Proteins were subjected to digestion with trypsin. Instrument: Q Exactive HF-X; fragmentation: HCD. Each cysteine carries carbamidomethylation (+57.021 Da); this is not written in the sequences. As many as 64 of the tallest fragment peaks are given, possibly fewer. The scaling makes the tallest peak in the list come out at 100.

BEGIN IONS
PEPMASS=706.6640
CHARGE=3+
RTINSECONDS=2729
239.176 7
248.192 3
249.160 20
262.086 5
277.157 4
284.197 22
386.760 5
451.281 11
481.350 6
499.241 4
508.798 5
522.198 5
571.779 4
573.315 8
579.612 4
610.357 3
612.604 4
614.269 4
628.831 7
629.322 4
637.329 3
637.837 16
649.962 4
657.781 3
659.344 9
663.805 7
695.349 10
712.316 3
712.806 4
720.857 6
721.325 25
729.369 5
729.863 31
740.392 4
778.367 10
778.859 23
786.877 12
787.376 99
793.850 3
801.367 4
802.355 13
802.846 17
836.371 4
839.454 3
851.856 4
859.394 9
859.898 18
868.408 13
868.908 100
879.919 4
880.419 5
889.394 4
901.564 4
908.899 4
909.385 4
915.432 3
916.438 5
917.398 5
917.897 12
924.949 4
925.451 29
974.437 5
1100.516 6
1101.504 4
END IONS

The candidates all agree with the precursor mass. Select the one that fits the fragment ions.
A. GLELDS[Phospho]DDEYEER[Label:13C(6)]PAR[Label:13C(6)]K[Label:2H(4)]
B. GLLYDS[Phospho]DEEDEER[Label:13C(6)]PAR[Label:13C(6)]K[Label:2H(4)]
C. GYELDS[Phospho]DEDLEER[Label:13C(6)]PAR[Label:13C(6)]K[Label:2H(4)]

B - GLLYDS[Phospho]DEEDEER[Label:13C(6)]PAR[Label:13C(6)]K[Label:2H(4)]. For the b and y ions, the match counts are 5 for A, 13 for B and 4 for C.

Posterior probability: 99%
Assigned peaks: 481.350 = y4, 386.760 = y6++, 901.564 = y7, 451.281 = y7++, 508.798 = y8++, 573.315 = y9++, 637.837 = y10++, 695.349 = y11++, 778.859 = y12++, 836.371 = y13++, 917.897 = y14++, 974.437 = y15++, 649.962 = y15+++, 284.197 = b3, 628.831 = y10-H2O++, 629.322 = y10-NH3++, 729.863 = y12-H3PO4++, 787.376 = y13-H3PO4++, 868.908 = y14-H3PO4++, 908.899 = y14-H2O++, 909.385 = y14-NH3++, 925.451 = y15-H3PO4++, 249.160 = internal-LY-CO, 277.157 = internal-LY